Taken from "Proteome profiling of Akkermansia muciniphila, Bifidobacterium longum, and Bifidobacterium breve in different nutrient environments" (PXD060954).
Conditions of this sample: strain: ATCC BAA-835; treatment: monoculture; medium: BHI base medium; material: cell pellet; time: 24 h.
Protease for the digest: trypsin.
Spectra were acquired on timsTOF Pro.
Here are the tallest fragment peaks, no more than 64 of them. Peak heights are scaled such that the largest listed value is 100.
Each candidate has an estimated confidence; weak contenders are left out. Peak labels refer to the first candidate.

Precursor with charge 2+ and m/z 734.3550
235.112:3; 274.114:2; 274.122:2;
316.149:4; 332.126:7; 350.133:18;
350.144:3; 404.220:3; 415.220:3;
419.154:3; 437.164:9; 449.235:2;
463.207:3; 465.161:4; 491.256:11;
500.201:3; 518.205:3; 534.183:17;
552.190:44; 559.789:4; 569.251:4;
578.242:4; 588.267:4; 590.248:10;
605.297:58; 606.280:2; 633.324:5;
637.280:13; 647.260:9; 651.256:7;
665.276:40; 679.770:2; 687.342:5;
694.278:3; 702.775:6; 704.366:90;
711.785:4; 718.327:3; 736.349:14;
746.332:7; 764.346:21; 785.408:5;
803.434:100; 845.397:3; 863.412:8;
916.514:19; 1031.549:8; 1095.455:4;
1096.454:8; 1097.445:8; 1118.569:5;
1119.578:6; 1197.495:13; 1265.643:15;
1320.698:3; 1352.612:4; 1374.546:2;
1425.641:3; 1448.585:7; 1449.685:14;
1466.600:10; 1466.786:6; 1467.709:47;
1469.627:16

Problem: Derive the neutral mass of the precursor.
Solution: 1466.695 Da [(m/z − 1.00728) × 2].

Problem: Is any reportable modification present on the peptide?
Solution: No reportable modification.

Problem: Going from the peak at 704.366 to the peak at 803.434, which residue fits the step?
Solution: The difference is 99.068, which corresponds to valine (V), residue mass 99.068.

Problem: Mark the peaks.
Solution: y3+ +QTR 404.220, y4+ +S 491.256, y5+ +N 605.297, y6+ +V 704.366, y7+ +V 803.434, y8+ +I 916.514, y9+ +D 1031.549, y10+ +S 1118.569, y10++ 559.789, y11+ +F 1265.643, y11++ 633.324, b3+ +SDF 350.133, b4+ +S 437.164, b5+ +D 552.190, b6+ +I 665.276, b7+ +V 764.346, b8+ +V 863.412, y5-NH3+ 588.267, y6-NH3+ 687.342, b3-H2O+ 332.126, b4-H2O+ 419.154, b5-H2O+ 534.183, b6-H2O+ 647.260, b7-H2O+ 746.332, b8-H2O+ 845.397, a6+ 637.280, a7+ 736.349, parent+ 1467.709, internal-SDI 316.149, internal-SDIV 415.220, internal-DFSD 465.161, y10+ isotope 1119.578

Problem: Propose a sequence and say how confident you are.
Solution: SDFSDIVVNSQTR 0.99

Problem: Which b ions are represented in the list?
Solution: b3, b4, b5, b6, b7 and b8.